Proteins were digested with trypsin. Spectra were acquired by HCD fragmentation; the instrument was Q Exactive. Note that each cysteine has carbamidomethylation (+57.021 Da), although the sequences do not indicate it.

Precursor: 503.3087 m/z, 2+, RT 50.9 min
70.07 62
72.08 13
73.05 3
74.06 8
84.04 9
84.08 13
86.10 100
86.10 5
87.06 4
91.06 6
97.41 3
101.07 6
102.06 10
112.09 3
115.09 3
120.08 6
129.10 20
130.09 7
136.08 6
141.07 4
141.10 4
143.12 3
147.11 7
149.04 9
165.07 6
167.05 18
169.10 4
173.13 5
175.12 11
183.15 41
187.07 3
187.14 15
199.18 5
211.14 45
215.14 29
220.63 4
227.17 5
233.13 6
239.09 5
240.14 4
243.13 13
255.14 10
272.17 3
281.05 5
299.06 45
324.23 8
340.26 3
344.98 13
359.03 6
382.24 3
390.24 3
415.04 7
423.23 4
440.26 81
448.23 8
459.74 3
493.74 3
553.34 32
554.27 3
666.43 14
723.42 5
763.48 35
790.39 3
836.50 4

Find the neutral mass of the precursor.
Neutral mass: 1004.603 Da; formula: (m/z − 1.00728) × 2.

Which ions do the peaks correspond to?
175.12 is y1 +R | 272.17 is y2 +P | 440.26 is y4 +PA | 220.63 is y4^2+ | 553.34 is y5 +L | 666.43 is y6 +L | 763.48 is y7 +P | 243.13 is b2 +LE | 255.14 is y2-17 | 423.23 is y4-17 | 215.14 is a2 | 141.10 is internal PA-28 | 169.10 is internal PA | 183.15 is internal PL-28 | 199.18 is internal LL-28 | 211.14 is internal PL | 227.17 is internal LL | 324.23 is internal PLL | 70.07 is imm P | 84.04 is imm E-18 | 86.10 is imm L/I | 102.06 is imm E | 112.09 is imm R-17

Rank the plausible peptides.
1. LEPLLPAPR, very strong, 99%

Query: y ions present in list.
y1, y2, y4, y5, y6 and y7.

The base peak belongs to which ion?
Ion: imm L/I. m/z: 86.10. Corresponds to the immonium ion of leucine or isoleucine.